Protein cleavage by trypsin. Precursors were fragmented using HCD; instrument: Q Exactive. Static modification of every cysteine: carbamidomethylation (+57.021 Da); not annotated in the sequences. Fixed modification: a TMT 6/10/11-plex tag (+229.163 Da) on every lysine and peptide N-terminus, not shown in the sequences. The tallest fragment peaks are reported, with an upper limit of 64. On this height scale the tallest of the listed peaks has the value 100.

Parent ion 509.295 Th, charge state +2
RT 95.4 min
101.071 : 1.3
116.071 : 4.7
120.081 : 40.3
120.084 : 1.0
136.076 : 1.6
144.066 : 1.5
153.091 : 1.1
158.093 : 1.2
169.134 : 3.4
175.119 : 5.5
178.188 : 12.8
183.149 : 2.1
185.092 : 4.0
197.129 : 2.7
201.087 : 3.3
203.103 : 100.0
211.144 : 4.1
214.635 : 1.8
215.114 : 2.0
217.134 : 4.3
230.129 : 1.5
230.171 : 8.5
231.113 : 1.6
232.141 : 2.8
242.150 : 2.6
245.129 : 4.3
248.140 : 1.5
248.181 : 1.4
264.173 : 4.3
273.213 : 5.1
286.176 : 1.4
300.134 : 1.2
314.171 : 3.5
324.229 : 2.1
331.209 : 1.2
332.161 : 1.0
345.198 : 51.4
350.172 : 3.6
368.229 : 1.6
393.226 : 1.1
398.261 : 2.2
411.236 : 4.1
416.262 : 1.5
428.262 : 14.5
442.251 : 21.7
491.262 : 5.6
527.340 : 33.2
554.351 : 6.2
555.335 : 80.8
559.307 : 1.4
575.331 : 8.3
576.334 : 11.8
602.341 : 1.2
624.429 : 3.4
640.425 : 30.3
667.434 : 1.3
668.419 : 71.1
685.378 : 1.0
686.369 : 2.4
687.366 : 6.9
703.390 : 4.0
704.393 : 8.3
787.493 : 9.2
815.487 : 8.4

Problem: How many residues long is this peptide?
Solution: 7 amino acid residues.

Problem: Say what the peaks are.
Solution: 203.10: y2, 555.34: b3, 668.42: b4, 345.20: b1, 120.08: imm(F), 527.34: a3, 640.43: a4, 442.25: b2, 787.49: a5, 230.17: intact tag, 815.49: b5, 245.13: internal FP, 217.13: internal FP-CO, 211.14: internal PI, 185.09: y2-H2O, 350.17: y3, 183.15: internal PI-CO, 324.23: internal PIL, 332.16: y3-H2O

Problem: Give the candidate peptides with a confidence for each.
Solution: DPILFPS
Est. probability: 85%
Close rivals: -

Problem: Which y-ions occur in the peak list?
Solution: y2 and y3.

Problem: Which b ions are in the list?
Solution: b1, b2, b3, b4 and b5.

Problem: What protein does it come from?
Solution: Catalase (CAT, P04040), residues 157 to 163.